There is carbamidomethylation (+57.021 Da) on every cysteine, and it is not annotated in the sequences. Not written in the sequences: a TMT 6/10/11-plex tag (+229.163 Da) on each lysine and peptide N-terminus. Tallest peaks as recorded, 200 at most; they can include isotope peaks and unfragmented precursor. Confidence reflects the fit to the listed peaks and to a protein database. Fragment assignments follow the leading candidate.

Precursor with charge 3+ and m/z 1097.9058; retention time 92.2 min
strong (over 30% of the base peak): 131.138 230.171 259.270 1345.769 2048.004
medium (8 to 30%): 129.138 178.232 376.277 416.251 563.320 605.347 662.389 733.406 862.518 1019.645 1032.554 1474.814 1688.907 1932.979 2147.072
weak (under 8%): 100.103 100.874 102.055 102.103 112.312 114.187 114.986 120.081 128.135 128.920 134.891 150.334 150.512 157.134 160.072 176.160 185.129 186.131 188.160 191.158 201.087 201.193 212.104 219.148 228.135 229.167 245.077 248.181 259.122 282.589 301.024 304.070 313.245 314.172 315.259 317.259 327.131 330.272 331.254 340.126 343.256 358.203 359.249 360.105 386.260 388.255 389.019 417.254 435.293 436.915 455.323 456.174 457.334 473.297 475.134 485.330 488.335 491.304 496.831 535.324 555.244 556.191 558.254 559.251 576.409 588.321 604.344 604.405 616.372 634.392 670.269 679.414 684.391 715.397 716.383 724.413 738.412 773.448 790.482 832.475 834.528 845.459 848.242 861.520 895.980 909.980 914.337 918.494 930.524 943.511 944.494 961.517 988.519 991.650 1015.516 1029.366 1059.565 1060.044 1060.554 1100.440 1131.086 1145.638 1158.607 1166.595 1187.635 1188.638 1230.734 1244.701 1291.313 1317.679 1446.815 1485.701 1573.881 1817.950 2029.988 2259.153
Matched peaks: reporter = 131.138, b13 = 2048.004, intact tag = 230.171, b7 = 1345.769, y1 = 376.277, b4 = 1019.645, reporter = 129.138, b8 = 1474.814, b10 = 1688.907, b2 = 563.320, b1 = 416.251, b12 = 1932.979, y4 = 733.406, b3 = 662.389, y7 = 1032.554, b14 = 2147.072, y3 = 605.347, y8 = 1145.638, y5 = 832.475, y2 = 491.304, b9 = 1573.881, y6 = 961.517, a4 = 991.650, a1 = 388.255, y4-NH3 = 716.383, b13-H2O = 2029.988, a8 = 1446.815, b11 = 1817.950, b6 = 1230.734, a2 = 535.324, PNDE internal = 456.174, y9 = 1244.701, a3 = 634.392, FVK internal = 604.405, y6-H2O = 943.511, y4-H2O = 715.397, AE internal = 201.087, DE internal = 245.077, LA internal = 185.129, PND internal = 327.131, y3-NH3 = 588.321, PNDEVD internal = 670.269, y1-NH3 = 359.249, DEDD internal = 475.134, KPND internal = 684.391, LAE internal = 314.172, VK internal = 457.334, PNDEV internal = 555.244, VQ internal = 228.135, y6-NH3 = 944.494, y2-H2O = 473.297, y4-H2O++ = 358.203, DED internal = 360.105, LA-CO internal = 157.134, PN internal = 212.104, reporter = 128.135, immonium F = 120.081, immonium E = 102.055, LA internal 13C = 186.131, b1 13C = 417.254
Sequence: WFVKPNDEVDEDDVLAEVQNDK
Probability: 0.99
Formula: C138[13C]12H230N31[15N]3O48 | Theoretical neutral mass: 3290.6915 Da | Share of listed intensity explained: 70% | Bonds covered: 20 of 21 | Protein: Dihydrolipoyllysine-residue acetyltransferase component of pyruvate dehydrogenase complex (pdhC, P21883) | Organism: Bacillus subtilis | Observed mass: 3290.696 Da | Residues whose order the peaks leave open: P5-N6

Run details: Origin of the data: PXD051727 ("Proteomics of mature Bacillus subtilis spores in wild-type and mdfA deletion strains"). The biological material was derived from Bacillus subtilis PY79. Sample details: strain: PY79; material: mature spores; extract: high pH reversed-phase peptide fraction; fraction: 3. Enzymatic digestion was performed using trypsin. Recorded on Orbitrap Fusion.